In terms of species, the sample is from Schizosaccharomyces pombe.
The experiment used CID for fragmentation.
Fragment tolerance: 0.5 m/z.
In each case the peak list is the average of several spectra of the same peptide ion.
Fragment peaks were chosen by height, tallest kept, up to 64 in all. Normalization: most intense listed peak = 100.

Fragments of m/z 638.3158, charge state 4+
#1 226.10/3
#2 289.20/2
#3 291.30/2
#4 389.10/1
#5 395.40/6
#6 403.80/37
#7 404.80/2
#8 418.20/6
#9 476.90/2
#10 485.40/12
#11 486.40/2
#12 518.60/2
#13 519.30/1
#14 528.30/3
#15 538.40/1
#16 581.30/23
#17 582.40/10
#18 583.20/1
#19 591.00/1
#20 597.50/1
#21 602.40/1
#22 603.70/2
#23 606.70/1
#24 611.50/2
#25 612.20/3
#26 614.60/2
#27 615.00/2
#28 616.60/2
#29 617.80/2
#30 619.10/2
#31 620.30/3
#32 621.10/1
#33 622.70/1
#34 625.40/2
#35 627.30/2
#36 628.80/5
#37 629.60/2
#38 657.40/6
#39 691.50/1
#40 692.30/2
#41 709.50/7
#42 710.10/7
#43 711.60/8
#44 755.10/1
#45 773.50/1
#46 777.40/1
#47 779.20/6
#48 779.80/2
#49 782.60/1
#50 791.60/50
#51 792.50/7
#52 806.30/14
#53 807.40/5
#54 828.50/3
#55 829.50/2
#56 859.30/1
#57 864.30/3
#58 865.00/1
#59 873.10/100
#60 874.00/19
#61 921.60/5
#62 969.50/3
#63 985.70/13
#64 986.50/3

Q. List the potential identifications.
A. SKPIIGIDAWEHAYYPQYENR (prob. 99%)

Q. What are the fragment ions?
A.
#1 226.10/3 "n/a"
#2 289.20/2 "y2"
#3 291.30/2 "n/a"
#4 389.10/1 "n/a"
#5 395.40/6 "n/a"
#6 403.80/37 "y6(2+)"
#7 404.80/2 "n/a"
#8 418.20/6 "y3"
#9 476.90/2 "n/a"
#10 485.40/12 "y7(2+)"
#11 486.40/2 "n/a"
#12 518.60/2 "n/a"
#13 519.30/1 "n/a"
#14 528.30/3 "n/a"
#15 538.40/1 "n/a"
#16 581.30/23 "y4"
#17 582.40/10 "y4 M+1"
#18 583.20/1 "n/a"
#19 591.00/1 "n/a"
#20 597.50/1 "n/a"
#21 602.40/1 "n/a"
#22 603.70/2 "n/a"
#23 606.70/1 "n/a"
#24 611.50/2 "n/a"
#25 612.20/3 "n/a"
#26 614.60/2 "n/a"
#27 615.00/2 "n/a"
#28 616.60/2 "n/a"
#29 617.80/2 "n/a"
#30 619.10/2 "n/a"
#31 620.30/3 "n/a"
#32 621.10/1 "n/a"
#33 622.70/1 "n/a"
#34 625.40/2 "n/a"
#35 627.30/2 "n/a"
#36 628.80/5 "n/a"
#37 629.60/2 "n/a"
#38 657.40/6 "n/a"
#39 691.50/1 "n/a"
#40 692.30/2 "n/a"
#41 709.50/7 "b7"
#42 710.10/7 "b13(2+)"
#43 711.60/8 "n/a"
#44 755.10/1 "n/a"
#45 773.50/1 "n/a"
#46 777.40/1 "n/a"
#47 779.20/6 "n/a"
#48 779.80/2 "n/a"
#49 782.60/1 "n/a"
#50 791.60/50 "b14(2+)"
#51 792.50/7 "n/a"
#52 806.30/14 "y6"
#53 807.40/5 "n/a"
#54 828.50/3 "y12(2+)"
#55 829.50/2 "n/a"
#56 859.30/1 "n/a"
#57 864.30/3 "n/a"
#58 865.00/1 "n/a"
#59 873.10/100 "b15(2+)"
#60 874.00/19 "n/a"
#61 921.60/5 "n/a"
#62 969.50/3 "y7"
#63 985.70/13 "b17(2+)"
#64 986.50/3 "n/a"

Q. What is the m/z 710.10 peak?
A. Ion b13(2+) is the peak at m/z 710.10: the first 13 residues (SKPIIGIDAWEHA), charge 2+.

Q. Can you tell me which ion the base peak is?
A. Peak m/z 873.10 -> b15(2+): the first 15 residues (SKPIIGIDAWEHAYY), charge 2+.

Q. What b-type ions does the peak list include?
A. b7, b13, b14, b15 and b17.